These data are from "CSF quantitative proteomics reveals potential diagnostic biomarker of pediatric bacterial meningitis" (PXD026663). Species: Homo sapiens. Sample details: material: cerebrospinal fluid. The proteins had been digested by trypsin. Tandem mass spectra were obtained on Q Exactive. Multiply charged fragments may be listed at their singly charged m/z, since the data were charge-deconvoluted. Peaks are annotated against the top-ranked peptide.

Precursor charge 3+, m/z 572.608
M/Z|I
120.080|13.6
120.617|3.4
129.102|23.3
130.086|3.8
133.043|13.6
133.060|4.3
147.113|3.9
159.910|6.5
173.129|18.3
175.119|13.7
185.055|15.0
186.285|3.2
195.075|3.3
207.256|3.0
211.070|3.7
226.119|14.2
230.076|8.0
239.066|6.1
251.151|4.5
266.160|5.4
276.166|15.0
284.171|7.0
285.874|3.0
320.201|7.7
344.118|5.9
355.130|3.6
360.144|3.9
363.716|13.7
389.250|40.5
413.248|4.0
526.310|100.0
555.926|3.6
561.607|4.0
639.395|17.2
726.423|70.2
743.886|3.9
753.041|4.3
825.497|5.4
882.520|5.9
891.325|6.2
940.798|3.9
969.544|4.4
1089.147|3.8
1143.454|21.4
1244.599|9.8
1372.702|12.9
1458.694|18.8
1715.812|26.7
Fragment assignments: 526.310 y4; 726.423 y6; 389.250 y3; 1715.812 p; 639.395 y5; 276.166 y2; 175.119 y1; 363.716 y6^2; 133.043 imm C(cam); 1372.702 y12; 1244.599 y11; 230.076 b2; 320.201 y5^2; 891.325 b8; 882.520 y8; 344.118 b3; 825.497 y7; 251.151 internal LH; 969.544 y9; 413.248 y7^2; 743.886 y13^2
Top candidate: DNNKDC[Carbamidomethyl]SGVSLHLTR - 99%
Mods: carbamidomethylation on C6 | Molecular formula: C68H114N24O26S | Calculated mass: 1714.8057 Da | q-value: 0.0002 | Measured neutral mass: 1714.802 Da | Order not fixed by the main ion series: D1-N2, D5-C6